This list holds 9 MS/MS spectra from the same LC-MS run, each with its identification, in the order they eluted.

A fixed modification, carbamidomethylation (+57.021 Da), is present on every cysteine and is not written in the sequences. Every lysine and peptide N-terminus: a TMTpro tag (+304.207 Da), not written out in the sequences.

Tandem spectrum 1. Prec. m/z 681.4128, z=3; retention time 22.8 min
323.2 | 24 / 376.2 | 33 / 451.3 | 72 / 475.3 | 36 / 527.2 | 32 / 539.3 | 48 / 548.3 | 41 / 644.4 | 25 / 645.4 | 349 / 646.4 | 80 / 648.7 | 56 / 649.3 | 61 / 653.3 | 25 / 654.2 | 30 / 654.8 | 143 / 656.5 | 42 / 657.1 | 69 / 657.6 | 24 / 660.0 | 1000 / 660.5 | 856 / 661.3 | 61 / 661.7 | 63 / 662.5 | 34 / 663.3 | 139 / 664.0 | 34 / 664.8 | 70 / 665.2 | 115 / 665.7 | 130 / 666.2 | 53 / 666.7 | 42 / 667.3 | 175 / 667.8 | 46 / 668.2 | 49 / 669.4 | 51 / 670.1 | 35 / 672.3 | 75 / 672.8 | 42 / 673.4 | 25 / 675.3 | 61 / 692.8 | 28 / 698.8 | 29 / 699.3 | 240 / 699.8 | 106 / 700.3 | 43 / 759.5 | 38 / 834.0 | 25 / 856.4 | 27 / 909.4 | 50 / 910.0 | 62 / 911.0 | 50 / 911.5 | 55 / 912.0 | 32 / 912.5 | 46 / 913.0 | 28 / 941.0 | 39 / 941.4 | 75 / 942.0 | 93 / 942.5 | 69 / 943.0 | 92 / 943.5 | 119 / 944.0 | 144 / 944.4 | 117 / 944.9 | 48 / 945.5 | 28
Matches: {"AVM[Oxidation]QSQKPPK": "90%"}
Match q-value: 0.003
Interpreted peaks:
mz,ion
645.4,y3
699.3,b7^2
646.4,y3 13C
451.3,y1
548.3,y2
475.3,b2
376.2,b1

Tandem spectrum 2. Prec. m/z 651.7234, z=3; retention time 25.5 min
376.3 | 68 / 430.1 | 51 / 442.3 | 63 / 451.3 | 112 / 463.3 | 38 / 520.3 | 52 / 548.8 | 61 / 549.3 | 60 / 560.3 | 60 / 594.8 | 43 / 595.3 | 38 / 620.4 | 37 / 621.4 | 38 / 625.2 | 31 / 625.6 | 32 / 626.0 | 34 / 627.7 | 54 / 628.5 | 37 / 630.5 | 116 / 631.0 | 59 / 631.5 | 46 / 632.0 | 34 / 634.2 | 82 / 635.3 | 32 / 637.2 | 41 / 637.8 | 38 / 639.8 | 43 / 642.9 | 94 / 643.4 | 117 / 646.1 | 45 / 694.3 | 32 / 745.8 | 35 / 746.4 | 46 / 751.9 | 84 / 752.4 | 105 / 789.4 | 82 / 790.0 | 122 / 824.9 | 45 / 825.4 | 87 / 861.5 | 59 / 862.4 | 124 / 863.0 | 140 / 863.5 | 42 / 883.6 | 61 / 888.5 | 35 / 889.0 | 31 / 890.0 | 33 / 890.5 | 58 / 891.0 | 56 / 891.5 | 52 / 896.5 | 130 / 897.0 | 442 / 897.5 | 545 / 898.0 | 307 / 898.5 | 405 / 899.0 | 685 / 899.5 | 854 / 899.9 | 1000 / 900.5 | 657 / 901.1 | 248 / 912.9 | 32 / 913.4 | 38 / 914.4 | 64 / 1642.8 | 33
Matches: {"ASGSSYGGVKK": "90%"}
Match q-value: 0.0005
Interpreted peaks:
mz,ion
896.5,b7-H2O
630.5,y6^2
451.3,y1
751.9,b10^2
789.4,y10^2
376.3,b1
914.4,b7
548.8,y5^2
883.6,y2
520.3,b3
463.3,b2
694.3,b5

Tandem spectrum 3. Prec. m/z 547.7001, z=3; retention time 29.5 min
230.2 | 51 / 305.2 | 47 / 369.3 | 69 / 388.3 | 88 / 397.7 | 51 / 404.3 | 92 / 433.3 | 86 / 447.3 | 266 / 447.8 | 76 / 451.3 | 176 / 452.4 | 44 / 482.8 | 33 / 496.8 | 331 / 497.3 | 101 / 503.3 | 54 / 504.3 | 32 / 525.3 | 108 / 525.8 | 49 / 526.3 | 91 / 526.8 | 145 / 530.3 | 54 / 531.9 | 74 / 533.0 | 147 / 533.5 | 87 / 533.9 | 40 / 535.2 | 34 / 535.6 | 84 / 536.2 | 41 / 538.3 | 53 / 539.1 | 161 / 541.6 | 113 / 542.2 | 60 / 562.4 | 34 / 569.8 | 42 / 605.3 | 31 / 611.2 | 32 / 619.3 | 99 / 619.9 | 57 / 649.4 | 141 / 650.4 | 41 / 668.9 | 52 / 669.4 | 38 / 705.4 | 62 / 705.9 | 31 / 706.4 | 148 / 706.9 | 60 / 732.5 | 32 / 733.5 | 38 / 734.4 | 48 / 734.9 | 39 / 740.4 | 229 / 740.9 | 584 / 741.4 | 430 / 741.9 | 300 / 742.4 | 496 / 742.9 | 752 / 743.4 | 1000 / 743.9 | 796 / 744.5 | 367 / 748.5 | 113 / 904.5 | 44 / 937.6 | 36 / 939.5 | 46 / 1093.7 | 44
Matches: {"KGVVTPK": "90%"}
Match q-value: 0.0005
Interpreted peaks:
mz,ion
496.8,b4^2
447.3,b3^2
451.3,y1
649.4,y3
748.5,y4
433.3,y1-H2O
369.3,b1^2
452.4,y1 13C
904.5,y6
1093.7,b5
650.4,y3 13C

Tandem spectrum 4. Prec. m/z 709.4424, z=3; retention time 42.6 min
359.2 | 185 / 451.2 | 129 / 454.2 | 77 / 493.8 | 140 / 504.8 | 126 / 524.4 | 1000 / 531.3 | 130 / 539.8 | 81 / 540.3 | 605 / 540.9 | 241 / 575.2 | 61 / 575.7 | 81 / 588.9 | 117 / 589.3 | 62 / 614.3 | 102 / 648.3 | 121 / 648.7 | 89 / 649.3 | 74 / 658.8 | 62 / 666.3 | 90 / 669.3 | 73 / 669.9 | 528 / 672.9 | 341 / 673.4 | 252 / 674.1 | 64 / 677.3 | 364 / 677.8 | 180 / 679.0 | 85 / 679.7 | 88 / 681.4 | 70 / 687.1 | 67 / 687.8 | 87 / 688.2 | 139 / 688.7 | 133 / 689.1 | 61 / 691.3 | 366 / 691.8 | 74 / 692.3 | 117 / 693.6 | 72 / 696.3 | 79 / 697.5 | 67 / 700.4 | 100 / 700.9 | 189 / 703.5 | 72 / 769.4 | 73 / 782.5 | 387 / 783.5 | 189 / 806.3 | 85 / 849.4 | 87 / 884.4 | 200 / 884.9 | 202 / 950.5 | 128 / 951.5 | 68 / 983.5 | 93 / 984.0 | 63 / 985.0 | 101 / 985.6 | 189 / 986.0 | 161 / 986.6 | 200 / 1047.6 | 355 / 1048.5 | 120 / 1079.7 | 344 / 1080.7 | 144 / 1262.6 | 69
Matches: {"KVATAPPAPAYK": "99%"}
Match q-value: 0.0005
Interpreted peaks:
mz,ion
524.4,y7^2
540.3,b5^2
782.5,y4
1047.6,y7
1079.7,b5
672.9,b8^2
783.5,y4 13C
1080.7,b5 13C
451.2,y1
950.5,y6
504.8,b4^2
1048.5,y7 13C
588.9,b6^2
614.3,y2
454.2,b3^2
703.5,precursor-H2O^3
951.5,y6 13C

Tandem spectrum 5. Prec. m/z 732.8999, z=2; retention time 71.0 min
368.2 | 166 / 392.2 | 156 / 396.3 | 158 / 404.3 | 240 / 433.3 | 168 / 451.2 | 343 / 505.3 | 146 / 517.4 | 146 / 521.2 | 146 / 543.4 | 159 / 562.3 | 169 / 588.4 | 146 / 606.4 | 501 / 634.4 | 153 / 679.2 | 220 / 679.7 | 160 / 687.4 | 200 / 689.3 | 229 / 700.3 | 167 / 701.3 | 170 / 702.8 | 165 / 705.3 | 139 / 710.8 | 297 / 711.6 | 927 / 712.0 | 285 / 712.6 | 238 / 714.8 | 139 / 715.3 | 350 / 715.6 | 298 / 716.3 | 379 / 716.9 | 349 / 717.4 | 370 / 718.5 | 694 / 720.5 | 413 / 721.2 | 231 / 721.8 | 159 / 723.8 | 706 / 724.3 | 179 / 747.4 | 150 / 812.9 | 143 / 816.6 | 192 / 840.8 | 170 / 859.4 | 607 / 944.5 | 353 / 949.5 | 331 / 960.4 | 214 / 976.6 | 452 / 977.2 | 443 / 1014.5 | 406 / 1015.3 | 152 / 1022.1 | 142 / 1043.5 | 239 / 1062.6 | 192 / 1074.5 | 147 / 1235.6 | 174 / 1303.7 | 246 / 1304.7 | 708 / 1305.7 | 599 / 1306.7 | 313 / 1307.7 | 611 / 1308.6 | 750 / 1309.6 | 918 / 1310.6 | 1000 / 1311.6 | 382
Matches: {"SLTPLQWCR": "90%"}
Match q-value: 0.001
Interpreted peaks:
mz,ion
723.8,precursor-H2O^2
859.4,y6
606.4,b3
944.5,b6
960.4,y7
816.6,b5
392.2,b1
521.2,y3
588.4,b3-H2O
505.3,b2

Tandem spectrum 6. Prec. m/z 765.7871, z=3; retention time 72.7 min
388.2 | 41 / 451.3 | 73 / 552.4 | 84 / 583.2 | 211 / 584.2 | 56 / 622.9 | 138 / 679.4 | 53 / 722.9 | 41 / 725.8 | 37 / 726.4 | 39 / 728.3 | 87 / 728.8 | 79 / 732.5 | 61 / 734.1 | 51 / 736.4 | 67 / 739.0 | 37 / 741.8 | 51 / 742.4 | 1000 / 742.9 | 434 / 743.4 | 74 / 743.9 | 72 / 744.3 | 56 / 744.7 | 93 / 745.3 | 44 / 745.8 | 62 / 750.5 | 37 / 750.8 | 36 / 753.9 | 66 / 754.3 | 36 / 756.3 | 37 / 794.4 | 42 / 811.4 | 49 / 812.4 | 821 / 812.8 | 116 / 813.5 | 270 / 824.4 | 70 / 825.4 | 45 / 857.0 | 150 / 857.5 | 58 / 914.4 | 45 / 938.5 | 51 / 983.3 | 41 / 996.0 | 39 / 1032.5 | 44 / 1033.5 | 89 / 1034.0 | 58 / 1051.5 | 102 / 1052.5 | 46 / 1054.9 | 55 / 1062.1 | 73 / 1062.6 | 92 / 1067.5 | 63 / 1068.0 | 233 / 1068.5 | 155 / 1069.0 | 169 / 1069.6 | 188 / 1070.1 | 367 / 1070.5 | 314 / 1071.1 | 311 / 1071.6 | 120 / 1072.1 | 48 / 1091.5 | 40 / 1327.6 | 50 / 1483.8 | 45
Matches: {"YDLQNLKPYTK": "99%"}
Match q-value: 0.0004
Interpreted peaks:
mz,ion
742.4,b7^2
812.4,y4
583.2,b2
857.0,y9^2
622.9,y5^2
1051.5,b6
1033.5,b6-H2O
552.4,y2
451.3,y1
824.4,b4
736.4,y7^2
584.2,b2 13C
679.4,y6^2
938.5,b5
1052.5,b6 13C
825.4,b4 13C
1483.8,b7
794.4,y4-H2O

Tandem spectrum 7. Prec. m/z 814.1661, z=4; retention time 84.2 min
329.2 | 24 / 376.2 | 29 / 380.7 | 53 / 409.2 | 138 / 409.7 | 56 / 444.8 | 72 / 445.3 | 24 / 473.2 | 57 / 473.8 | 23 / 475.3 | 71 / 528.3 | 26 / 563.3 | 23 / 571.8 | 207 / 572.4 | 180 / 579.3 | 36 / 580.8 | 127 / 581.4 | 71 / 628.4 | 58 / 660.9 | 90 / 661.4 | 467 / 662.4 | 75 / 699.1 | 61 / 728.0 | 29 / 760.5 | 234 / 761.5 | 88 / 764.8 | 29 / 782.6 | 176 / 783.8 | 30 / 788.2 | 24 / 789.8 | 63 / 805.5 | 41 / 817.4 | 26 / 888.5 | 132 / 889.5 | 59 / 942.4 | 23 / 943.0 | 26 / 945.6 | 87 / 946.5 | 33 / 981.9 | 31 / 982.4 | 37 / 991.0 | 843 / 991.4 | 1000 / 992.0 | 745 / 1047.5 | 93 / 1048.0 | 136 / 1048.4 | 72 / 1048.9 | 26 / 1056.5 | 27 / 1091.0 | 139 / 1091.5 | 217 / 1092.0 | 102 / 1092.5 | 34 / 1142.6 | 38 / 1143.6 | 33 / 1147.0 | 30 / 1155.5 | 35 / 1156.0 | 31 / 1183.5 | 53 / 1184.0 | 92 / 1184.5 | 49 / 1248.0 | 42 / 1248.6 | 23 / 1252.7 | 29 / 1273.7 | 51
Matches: {"GLWVGAGQSLPSSQAYSHGGLMADHLPGR": "90%"}
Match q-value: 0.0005
Interpreted peaks:
mz,ion
991.4,y19^2
661.4,b3
760.5,b4
1091.5,y21^2
782.6,y15-H2O^2
409.2,b5^2
1048.0,y20^2
888.5,b6
580.8,b9^2
1184.0,y23^2
761.5,b4 13C
945.6,b7
662.4,b3 13C
475.3,b2
889.5,b6 13C
1273.7,b10
1142.6,b9-H2O
579.3,y5
946.5,b7 13C
817.4,b5
329.2,y3
942.4,y18^2

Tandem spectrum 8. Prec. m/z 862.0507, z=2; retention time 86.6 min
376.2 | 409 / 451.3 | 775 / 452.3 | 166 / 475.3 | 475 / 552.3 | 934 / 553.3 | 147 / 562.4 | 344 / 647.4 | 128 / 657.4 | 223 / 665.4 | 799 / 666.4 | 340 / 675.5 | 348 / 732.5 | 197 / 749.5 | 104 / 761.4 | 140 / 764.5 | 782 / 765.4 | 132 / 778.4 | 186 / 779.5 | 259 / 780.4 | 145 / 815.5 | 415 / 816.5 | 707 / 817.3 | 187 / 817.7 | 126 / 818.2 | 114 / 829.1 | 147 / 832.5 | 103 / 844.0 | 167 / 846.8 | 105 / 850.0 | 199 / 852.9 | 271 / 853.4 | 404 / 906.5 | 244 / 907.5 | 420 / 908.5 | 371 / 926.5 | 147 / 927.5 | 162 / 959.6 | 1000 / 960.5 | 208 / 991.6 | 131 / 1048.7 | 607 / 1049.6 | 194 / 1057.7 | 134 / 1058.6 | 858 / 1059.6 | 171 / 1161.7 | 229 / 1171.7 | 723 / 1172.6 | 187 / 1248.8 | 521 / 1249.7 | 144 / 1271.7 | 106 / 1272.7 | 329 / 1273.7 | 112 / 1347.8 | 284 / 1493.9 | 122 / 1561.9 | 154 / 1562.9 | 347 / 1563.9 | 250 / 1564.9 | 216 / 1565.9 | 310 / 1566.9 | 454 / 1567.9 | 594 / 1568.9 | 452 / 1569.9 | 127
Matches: {"AVSLGQVVITK": "99%"}
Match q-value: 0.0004
Interpreted peaks:
mz,ion
959.6,b7
552.3,y2
1058.6,b8
665.4,y3
764.5,y4
451.3,y1
1171.7,b9
1048.7,y7
1248.8,y9
475.3,b2
376.2,b1
675.5,b4
562.4,b3
666.4,y3 13C
1272.7,b10
1347.8,y10
852.9,precursor-H2O^2
1161.7,y8
657.4,b4-H2O
960.5,b7 13C
732.5,b5
1049.6,y7 13C
1172.6,b9 13C
1059.6,b8 13C
452.3,y1 13C
553.3,y2 13C
1249.7,y9 13C
765.4,y4 13C
991.6,y6
647.4,a4 or y3-H2O
1273.7,b10 13C
832.5,a6

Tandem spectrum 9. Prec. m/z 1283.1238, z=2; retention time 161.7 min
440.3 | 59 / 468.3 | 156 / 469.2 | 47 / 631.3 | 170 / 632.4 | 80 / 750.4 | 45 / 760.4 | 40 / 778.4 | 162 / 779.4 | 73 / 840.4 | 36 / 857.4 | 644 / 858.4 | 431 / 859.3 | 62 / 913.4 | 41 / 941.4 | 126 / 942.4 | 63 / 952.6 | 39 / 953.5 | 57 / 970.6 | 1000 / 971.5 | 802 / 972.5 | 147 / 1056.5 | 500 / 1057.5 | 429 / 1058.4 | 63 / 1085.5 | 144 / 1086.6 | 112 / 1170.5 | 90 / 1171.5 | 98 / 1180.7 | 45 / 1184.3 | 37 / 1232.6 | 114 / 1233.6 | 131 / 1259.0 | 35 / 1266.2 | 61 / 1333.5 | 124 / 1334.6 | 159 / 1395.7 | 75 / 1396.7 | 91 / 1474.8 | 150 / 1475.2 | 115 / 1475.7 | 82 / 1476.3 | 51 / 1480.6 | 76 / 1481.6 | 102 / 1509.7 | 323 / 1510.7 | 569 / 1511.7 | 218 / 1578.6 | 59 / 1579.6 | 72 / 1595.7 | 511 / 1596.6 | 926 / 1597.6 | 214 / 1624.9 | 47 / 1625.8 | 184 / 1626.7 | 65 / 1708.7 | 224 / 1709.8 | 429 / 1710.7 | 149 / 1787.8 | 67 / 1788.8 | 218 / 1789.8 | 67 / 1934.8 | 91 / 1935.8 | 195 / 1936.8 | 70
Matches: {"YYFYDNYFDLPGALLCAR": "99%"}
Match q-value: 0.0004
Interpreted peaks:
mz,ion
970.6,y9
857.4,y8
1595.7,b9
1056.5,b5
858.4,y8 13C
1509.7,y13
1708.7,b10
1788.8,b11-NH3
631.3,b2
778.4,b3
468.3,b1
1085.5,y10
941.4,b4
1333.5,b7
1232.6,y11
1086.6,y10 13C
1934.8,y16
1170.5,b6
632.4,y5
1480.6,b8
1395.7,y12
779.4,b3 13C
1579.6,b9-NH3 13C
1789.8,b11-NH3 13C
942.4,b4 13C
440.3,a1
1578.6,b9-NH3
953.5,y9-NH3
469.2,b1 13C
1624.9,y14
750.4,a3
913.4,a4
840.4,y8-NH3

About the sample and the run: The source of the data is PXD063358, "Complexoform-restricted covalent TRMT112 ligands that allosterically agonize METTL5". Organism: Homo sapiens. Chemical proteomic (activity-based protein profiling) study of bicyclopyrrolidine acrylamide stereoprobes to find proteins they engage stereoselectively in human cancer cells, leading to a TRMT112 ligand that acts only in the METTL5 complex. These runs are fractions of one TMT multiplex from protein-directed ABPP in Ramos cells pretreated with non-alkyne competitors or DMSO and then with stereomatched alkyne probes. Peptides were produced with trypsin as the protease. Fragmentation used: CID. Fragment m/z values are accurate only to about 0.5.